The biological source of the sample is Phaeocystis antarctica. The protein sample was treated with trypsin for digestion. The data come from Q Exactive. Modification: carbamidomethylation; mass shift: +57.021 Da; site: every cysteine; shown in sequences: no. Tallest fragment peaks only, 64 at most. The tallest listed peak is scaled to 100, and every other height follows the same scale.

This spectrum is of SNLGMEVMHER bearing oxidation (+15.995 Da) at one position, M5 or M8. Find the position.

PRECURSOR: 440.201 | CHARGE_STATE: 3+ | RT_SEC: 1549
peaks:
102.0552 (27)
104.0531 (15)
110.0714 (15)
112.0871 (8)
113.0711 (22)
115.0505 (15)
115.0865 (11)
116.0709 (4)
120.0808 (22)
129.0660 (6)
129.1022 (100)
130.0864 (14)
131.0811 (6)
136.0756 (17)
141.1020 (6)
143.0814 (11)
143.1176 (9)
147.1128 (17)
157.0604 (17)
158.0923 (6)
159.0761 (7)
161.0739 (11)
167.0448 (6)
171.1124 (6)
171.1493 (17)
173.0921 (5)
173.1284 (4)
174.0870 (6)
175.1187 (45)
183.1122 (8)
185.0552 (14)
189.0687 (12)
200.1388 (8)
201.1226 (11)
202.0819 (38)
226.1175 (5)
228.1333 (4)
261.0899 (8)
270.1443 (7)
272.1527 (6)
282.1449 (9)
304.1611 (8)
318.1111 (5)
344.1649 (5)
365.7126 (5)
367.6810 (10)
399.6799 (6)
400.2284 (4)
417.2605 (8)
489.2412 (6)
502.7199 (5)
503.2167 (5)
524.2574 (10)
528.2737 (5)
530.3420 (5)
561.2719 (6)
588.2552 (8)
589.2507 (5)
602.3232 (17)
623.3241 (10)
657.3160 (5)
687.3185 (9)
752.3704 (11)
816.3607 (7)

The modified site is M8, giving SNLGMEVM[Oxidation]HER. M8 accounts for y4 at 588.2552, y5 at 687.3185 and y6 at 816.3607, which M5 cannot do.

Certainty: confident
Labelled peaks:
m/z 175.1187: y1
m/z 202.0819: b2
m/z 102.0552: imm(E)
m/z 104.0531: imm(M)
m/z 110.0714: imm(H)
m/z 185.0552: b2-NH3
m/z 752.3704: y6-CH4SO
m/z 524.2574: y4-CH4SO
m/z 623.3241: y5-CH4SO
m/z 687.3185: y5
m/z 588.2552: y4
m/z 304.1611: y2
m/z 112.0871: imm(R-NH3)
m/z 816.3607: y6
m/z 399.6799: y6-H2O++
m/z 158.0923: y1-NH3
m/z 174.0870: a2
m/z 318.1111: internal GME
m/z 344.1649: y5++
m/z 503.2167: y8++ isotope
m/z 502.7199: y8++